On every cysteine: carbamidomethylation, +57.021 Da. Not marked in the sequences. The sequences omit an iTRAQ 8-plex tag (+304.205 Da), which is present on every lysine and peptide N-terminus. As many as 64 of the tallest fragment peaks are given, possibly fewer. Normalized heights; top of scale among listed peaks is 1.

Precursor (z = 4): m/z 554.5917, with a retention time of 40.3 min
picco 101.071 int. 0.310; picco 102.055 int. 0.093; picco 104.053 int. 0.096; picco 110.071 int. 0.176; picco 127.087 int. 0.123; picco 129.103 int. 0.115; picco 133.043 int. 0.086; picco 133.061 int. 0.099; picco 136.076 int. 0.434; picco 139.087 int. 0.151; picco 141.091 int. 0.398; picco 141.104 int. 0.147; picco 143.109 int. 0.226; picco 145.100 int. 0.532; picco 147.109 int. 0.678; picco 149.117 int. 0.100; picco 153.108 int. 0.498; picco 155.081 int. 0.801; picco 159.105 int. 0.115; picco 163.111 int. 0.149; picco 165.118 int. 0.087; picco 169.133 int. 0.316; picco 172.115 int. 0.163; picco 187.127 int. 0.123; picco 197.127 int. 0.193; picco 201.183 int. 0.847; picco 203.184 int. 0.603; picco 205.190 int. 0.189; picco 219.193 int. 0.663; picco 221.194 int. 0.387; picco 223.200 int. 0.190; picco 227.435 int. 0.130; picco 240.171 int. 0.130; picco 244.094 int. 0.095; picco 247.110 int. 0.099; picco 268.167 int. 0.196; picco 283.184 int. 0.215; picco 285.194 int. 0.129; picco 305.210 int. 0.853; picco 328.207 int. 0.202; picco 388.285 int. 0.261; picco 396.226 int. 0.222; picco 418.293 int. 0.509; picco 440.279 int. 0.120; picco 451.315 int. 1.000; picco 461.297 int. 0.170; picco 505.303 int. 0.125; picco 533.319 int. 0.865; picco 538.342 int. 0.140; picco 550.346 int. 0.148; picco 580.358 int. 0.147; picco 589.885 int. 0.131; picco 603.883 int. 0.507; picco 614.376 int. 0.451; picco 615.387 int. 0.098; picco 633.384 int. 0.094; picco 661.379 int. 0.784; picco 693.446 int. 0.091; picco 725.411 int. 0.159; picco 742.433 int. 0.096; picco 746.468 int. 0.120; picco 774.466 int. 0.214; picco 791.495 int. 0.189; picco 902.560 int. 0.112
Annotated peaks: 101.071 = immonium Q | 136.076 = immonium Y | 305.210 = intact tag | 418.293 = b1 | 451.315 = y1 | 505.303 = y6++ | 533.319 = b2 | 603.883 = b5++ | 614.376 = y2 | 633.384 = a3 | 661.379 = b3 | 725.411 = y3-NH3 | 742.433 = y3 | 746.468 = a4 | 774.466 = b4
Assignment: LN(deam)QLKPGLQYK 0.99
Calculated monoisotopic mass: 2214.3504 Da; Precursor error: -5.7 ppm; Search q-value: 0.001

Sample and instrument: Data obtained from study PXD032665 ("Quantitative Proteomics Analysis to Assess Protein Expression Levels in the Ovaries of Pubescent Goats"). The sample was obtained from Capra hircus. Experimental condition: strain: Anhui white goat; material: ovary; itraq mix: prepubertal and pubertal ovaries. For digestion, trypsin was used. Data acquired on Q Exactive HF.